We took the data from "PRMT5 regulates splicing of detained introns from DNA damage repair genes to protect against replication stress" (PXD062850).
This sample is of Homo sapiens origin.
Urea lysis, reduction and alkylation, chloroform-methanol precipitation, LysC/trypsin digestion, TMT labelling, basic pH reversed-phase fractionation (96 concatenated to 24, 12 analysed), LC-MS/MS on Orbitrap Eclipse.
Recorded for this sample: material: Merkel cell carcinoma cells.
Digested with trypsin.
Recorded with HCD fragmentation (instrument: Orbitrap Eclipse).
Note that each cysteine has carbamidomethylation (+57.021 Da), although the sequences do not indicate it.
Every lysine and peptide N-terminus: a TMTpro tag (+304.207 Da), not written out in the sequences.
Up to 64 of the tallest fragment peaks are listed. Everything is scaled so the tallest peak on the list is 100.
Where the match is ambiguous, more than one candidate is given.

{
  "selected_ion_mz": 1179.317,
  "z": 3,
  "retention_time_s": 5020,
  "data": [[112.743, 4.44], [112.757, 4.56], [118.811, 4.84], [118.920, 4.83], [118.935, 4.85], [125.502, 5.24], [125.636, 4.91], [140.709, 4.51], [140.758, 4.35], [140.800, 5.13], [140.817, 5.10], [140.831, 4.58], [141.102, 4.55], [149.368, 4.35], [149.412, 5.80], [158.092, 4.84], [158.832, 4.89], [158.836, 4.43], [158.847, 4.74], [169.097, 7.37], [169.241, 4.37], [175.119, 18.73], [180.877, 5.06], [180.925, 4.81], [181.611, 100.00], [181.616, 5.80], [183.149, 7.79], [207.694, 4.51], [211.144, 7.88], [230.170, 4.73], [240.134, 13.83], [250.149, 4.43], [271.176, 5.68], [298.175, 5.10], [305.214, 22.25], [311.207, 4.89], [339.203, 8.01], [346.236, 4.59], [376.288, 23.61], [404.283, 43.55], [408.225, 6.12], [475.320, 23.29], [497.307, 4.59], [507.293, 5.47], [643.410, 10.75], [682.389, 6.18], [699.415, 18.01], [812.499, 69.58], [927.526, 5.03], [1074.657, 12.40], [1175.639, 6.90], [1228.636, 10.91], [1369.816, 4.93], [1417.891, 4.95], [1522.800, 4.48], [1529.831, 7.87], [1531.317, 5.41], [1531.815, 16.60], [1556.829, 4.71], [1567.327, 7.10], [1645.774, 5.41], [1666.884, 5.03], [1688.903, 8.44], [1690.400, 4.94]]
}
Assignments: none
Sequences that fit: no reliable match
Observed mass: 3534.929 Da